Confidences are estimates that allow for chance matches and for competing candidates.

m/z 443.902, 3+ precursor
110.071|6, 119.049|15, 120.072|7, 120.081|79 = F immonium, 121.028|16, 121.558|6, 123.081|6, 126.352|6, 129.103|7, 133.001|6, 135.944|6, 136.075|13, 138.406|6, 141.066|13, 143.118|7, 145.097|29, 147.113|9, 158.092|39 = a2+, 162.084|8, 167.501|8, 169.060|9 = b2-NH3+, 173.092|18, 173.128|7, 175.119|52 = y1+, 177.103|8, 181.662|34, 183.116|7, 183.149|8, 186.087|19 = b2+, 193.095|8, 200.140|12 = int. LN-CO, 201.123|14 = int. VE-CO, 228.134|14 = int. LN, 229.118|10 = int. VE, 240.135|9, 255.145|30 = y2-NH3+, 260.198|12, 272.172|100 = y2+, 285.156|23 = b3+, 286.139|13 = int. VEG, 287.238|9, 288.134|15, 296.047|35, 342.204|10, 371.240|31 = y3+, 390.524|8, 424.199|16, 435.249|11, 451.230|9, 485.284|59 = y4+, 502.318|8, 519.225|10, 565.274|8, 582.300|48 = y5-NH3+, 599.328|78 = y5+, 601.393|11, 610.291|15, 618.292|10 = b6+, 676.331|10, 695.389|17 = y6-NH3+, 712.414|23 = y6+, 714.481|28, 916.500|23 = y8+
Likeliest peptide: NAVEGFLNNVPR, 99%
Monoisotopic mass: 1328.6837 Da; Intensity explained: 59%; Bond coverage: 9 of 11; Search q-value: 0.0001; From protein: Acyl-AMP synthetase (fadD31, I6Y7V6); Neutral mass: 1328.684 Da

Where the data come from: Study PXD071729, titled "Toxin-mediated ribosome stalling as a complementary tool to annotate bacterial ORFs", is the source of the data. Material from Mycobacterium tuberculosis H37Rv was analysed. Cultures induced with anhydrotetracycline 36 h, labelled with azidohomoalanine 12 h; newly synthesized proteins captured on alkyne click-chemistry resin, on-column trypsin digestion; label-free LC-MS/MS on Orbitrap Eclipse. Digestion was done with trypsin. Acquisition instrument: Orbitrap Eclipse.